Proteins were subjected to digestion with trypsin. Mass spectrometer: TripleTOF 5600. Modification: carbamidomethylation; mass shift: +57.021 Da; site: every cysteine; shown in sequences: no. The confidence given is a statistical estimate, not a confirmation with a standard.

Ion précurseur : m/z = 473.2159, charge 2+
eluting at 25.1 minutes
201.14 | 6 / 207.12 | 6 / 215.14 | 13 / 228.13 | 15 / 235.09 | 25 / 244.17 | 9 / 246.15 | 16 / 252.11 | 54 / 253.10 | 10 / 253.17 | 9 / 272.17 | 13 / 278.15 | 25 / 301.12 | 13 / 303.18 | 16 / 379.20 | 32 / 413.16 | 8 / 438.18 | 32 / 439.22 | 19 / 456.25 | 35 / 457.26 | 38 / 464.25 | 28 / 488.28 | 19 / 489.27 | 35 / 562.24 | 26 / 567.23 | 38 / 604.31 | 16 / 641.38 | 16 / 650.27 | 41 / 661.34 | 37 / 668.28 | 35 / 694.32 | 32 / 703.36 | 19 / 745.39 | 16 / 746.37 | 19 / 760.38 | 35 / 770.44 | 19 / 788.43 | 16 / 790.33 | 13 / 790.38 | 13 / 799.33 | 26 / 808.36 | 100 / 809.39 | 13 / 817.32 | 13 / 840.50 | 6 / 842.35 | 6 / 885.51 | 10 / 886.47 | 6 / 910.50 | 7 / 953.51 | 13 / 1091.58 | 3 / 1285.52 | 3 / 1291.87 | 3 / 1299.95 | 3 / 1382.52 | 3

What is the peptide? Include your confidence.
1. HNWETMK, 99%

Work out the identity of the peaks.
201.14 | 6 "?" / 207.12 | 6 "?" / 215.14 | 13 "?" / 228.13 | 15 "?" / 235.09 | 25 "b2-NH3" / 244.17 | 9 "?" / 246.15 | 16 "?" / 252.11 | 54 "b2" / 253.10 | 10 "?" / 253.17 | 9 "?" / 272.17 | 13 "?" / 278.15 | 25 "y2" / 301.12 | 13 "?" / 303.18 | 16 "?" / 379.20 | 32 "y3" / 413.16 | 8 "?" / 438.18 | 32 "b3" / 439.22 | 19 "?" / 456.25 | 35 "?" / 457.26 | 38 "?" / 464.25 | 28 "?" / 488.28 | 19 "?" / 489.27 | 35 "?" / 562.24 | 26 "?" / 567.23 | 38 "b4" / 604.31 | 16 "?" / 641.38 | 16 "?" / 650.27 | 41 "b5-H2O" / 661.34 | 37 "?" / 668.28 | 35 "b5" / 694.32 | 32 "y5" / 703.36 | 19 "?" / 745.39 | 16 "?" / 746.37 | 19 "?" / 760.38 | 35 "?" / 770.44 | 19 "?" / 788.43 | 16 "?" / 790.33 | 13 "?" / 790.38 | 13 "?" / 799.33 | 26 "b6" / 808.36 | 100 "y6" / 809.39 | 13 "?" / 817.32 | 13 "?" / 840.50 | 6 "?" / 842.35 | 6 "?" / 885.51 | 10 "?" / 886.47 | 6 "?" / 910.50 | 7 "?" / 953.51 | 13 "?" / 1091.58 | 3 "?" / 1285.52 | 3 "?" / 1291.87 | 3 "?" / 1299.95 | 3 "?" / 1382.52 | 3 "?"

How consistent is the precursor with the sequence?
The m/z should be 473.2160 in theory, so the error is -0.2 ppm.